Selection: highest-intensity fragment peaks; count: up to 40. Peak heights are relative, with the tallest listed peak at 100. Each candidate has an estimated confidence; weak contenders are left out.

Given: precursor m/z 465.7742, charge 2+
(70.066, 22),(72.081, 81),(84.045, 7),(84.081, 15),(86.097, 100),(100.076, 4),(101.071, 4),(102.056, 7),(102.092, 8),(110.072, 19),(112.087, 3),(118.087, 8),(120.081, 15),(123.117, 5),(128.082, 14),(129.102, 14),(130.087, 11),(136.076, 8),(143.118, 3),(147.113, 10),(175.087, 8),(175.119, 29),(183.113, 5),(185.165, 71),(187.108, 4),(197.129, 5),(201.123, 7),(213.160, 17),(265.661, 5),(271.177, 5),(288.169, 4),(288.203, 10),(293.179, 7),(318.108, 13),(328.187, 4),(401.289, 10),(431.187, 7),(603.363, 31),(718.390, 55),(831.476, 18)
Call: VIDW(ox)IIR [moderate, 65%]; VLDW(ox)ILR [very low, 20%]
Leucine and isoleucine cannot be told apart here.
Peak labels (best match):
72.081  immonium V
86.097  immonium L/I
112.087  immonium R-NH3
175.119  y(1)
185.165  a(2)
213.160  b(2)
271.177  y(2)-NH3
288.203  y(2)
318.108  internal-DW(ox)
328.187  b(3)
401.289  y(3)
603.363  y(4)
718.390  y(5)
831.476  y(6)

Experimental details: The study covers Caenorhabditis elegans and Homo sapiens. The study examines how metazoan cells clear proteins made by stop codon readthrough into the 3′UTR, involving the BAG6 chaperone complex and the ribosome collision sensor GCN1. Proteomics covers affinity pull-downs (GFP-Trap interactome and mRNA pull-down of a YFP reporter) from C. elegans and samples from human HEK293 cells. enzyme=trypsin. The mass spectrometer used was Q Exactive HF, with HCD as the fragmentation method.